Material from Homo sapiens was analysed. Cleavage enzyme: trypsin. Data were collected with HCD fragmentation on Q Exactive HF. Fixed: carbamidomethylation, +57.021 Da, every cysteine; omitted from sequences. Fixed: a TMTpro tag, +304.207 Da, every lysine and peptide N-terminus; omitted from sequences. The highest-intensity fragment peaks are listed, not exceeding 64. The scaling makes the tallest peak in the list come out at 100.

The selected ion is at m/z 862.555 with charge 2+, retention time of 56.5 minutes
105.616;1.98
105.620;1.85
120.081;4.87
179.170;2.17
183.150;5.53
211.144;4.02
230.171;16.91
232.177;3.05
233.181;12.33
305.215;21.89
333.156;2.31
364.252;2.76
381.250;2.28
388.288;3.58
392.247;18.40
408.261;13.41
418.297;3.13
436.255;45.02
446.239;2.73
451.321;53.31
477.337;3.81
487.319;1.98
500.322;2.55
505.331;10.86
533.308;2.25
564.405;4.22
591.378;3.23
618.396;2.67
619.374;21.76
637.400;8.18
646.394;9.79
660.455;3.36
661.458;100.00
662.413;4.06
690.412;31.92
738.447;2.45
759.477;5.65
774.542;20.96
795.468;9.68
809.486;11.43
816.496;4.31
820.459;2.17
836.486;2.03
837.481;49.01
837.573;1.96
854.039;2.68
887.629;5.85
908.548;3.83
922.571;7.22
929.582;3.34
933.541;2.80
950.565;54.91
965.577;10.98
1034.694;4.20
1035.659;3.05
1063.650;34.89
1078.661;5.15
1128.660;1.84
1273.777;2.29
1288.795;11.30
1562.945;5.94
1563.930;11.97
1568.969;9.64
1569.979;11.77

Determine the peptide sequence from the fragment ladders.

Precursor (2+) at m/z 862.555: neutral mass 1723.095 Da.

y series, reading in from the C-terminus, initial value water plus a proton (19.018):
y1 451.321: +432.303 = K(+304.21)
y2 564.405: +113.084 = L/I
y3 661.458: +97.053 = P
y4 774.542: +113.084 = L/I
y5 887.629: +113.087 = L/I
y6 1034.694: +147.065 = F
From the final y ion to the full peptide (MH+): 689.41 = a gap (residues unknown)

b series, read from the N-terminus, starting from a proton (1.007):
b1 392.247: +391.240 = S with the terminal +304.21
b2 505.331: +113.084 = L/I
b3 619.374: +114.043 = N
b4 690.412: +71.038 = A
b5 837.481: +147.069 = F
b6 950.565: +113.084 = L/I
b7 1063.650: +113.085 = L/I
b9 1273.777: +210.127 = a gap, perhaps L/I + P
Spacing between the final b ion and MH+ minus water: 432.32 = K(+304.21)

So the match is SLNAFLLPIK, and its mass works out to 1723.089 Da. Caveat: nothing in these steps tells L from I.

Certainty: confident
Peak assignments: 120.081 (F immonium), 183.150 (internal-LP-CO), 211.144 (internal-LP), 305.215 (whole tag), 333.156 (internal-NAF), 364.252 (a1+), 392.247 (b1+), 446.239 (internal-LNAF), 451.321 (y1+), 477.337 (a2+), 487.319 (b2-H2O+), 505.331 (b2+), 564.405 (y2+), 591.378 (a3+), 619.374 (b3+), 661.458 (y3+), 662.413 (a4+), 690.412 (b4+), 774.542 (y4+), 809.486 (a5+), 820.459 (b5-NH3+), 837.481 (b5+), 854.039 (prec-NH3++), 887.629 (y5+), 922.571 (a6+), 933.541 (b6-NH3+), 950.565 (b6+), 1034.694 (y6+), 1035.659 (a7+), 1063.650 (b7+), 1273.777 (b9+)